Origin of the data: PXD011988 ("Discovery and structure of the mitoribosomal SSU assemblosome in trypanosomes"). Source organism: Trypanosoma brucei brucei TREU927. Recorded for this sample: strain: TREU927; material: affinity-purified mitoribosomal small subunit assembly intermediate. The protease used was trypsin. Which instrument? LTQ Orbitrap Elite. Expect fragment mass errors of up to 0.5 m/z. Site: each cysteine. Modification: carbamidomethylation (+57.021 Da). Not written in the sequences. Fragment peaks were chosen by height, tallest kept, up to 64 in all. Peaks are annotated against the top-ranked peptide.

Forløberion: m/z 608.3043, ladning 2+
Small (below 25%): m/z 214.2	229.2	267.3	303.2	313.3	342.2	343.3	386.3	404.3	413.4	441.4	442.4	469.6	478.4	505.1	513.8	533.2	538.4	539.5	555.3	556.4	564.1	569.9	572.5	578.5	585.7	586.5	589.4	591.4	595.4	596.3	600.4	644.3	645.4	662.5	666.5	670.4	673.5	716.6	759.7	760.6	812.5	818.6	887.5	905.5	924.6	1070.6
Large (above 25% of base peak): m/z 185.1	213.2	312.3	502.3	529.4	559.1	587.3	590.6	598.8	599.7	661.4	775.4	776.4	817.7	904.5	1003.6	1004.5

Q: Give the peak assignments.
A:
- 404.3: y3 +EQK
- 661.4: y5 +PC
- 775.4: y6 +N
- 904.5: y7 +E
- 1003.6: y8 +V
- 502.3: y8 2+
- 559.1: y9 2+ +L
- 213.2: b2 +VL
- 312.3: b3 +V
- 441.4: b4 +E
- 555.3: b5 +N
- 812.5: b7 +PC
- 386.3: y3-H2O
- 644.3: y5-NH3
- 538.4: b5-NH3
- 924.6: b8-NH3
- 185.1: a2
- 413.4: a4
- 599.7: precursor-H2O 2+
- 442.4: b4 isotope
- 556.4: b5 isotope
- 645.4: y5-NH3 isotope
- 662.5: y5 isotope
- 776.4: y6 isotope
- 905.5: y7 isotope
- 1004.5: y8 isotope

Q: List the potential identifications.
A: VLVENPCEQK
Confidence in the match: near certain, 99%